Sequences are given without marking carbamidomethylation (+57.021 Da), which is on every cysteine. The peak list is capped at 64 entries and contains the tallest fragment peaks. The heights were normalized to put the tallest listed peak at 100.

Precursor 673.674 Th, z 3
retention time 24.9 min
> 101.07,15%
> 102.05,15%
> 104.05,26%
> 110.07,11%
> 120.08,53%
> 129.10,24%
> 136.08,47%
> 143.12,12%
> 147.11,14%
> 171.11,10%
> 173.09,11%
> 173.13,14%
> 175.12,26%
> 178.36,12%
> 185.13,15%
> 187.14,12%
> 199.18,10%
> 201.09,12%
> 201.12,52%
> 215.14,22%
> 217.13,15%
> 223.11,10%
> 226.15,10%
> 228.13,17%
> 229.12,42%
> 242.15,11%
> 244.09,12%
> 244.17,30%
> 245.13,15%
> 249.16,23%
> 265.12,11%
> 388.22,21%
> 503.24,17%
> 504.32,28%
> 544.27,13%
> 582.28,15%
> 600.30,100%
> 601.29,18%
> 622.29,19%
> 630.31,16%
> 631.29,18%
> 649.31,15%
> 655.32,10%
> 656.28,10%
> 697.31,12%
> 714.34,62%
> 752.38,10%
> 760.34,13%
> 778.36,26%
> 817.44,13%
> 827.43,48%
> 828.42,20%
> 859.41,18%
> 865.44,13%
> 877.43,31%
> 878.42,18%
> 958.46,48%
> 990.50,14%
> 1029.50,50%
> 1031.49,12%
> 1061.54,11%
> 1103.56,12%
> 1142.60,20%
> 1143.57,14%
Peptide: VESSLDFVIAMLNPDGSPK, confident, 99%
Modifications: none
Monoisotopic mass: 2018.0030 Da
Intensity explained: 61%
Backbone bonds with an ion: 14 of 18
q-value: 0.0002
Protein match: Succinate dehydrogenase iron-sulfur subunit (VC_2657, Q9KNS4)
Observed mass: 2018.000 Da
Assigned peaks: 102.05 -> imm(E), 104.05 -> imm(M), 120.08 -> imm(F), 129.10 -> y1-H2O, 147.11 -> y1, 185.13 -> int(IA), 201.12 -> a2, 226.15 -> y2-H2O, 228.13 -> int(LN), 229.12 -> b2, 244.17 -> y2, 388.22 -> y4, 503.24 -> y5, 582.28 -> y6-H2O, 600.30 -> y6, 631.29 -> b6, 697.31 -> y7-NH3, 714.34 -> y7, 752.38 -> y14++, 760.34 -> b7-H2O, 778.36 -> b7, 827.43 -> y8, 859.41 -> b8-H2O, 877.43 -> b8, 958.46 -> y9, 990.50 -> b9, 1029.50 -> y10, 1061.54 -> b10, 1142.60 -> y11

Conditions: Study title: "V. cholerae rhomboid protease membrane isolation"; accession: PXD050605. Taxonomy: Vibrio cholerae O1 biovar El Tor str. N16961. The sample: strain: N16961; material: membrane fraction; fraction: gel band 10. Digestion protease: trypsin. Source instrument: Orbitrap Fusion Lumos.